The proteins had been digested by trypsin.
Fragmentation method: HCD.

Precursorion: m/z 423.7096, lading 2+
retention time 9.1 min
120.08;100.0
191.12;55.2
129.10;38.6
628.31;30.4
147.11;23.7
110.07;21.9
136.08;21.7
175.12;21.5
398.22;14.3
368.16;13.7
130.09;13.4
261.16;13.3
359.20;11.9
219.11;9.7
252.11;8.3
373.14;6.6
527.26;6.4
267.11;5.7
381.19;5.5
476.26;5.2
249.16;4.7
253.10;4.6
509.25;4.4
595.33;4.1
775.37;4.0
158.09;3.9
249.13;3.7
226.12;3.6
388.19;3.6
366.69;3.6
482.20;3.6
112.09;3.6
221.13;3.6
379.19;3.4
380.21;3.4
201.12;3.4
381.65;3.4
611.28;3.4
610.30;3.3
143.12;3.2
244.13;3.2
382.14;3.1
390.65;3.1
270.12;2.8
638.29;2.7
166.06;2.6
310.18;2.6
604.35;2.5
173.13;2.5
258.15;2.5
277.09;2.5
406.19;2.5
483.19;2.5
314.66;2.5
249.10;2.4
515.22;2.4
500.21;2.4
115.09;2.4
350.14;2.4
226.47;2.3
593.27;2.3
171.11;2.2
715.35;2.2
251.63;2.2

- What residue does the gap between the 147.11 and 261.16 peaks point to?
  A residue mass of 114.04, that of asparagine (N), matches the observed gap of 114.05.

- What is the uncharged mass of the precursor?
  845.405 Da, the result of (m/z minus 1.00728) times 2.

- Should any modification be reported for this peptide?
  Modifications to report: none.

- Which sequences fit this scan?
  AFTEHNK, 0.99

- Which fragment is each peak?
  - 110.07: H immonium
- 120.08: F immonium
- 129.10: y1-H2O
- 130.09: y1-NH3
- 147.11: y1
- 191.12: a2
- 219.11: b2
- 221.13: int(FT-CO)
- 244.13: y2-NH3
- 249.10: int(EH-H2O)
- 249.13: int(FT)
- 252.11: int(HN)
- 261.16: y2
- 267.11: int(EH)
- 314.66: y5^2+
- 350.14: int(TEH-H2O)
- 368.16: int(TEH)
- 379.19: y6-H2O^2+
- 380.21: y3-H2O
- 381.19: y3-NH3
- 388.19: y6^2+
- 398.22: y3
- 482.20: int(TEHN)
- 509.25: y4-H2O
- 527.26: y4
- 610.30: y5-H2O
- 611.28: y5-NH3
- 628.31: y5
- 775.37: y6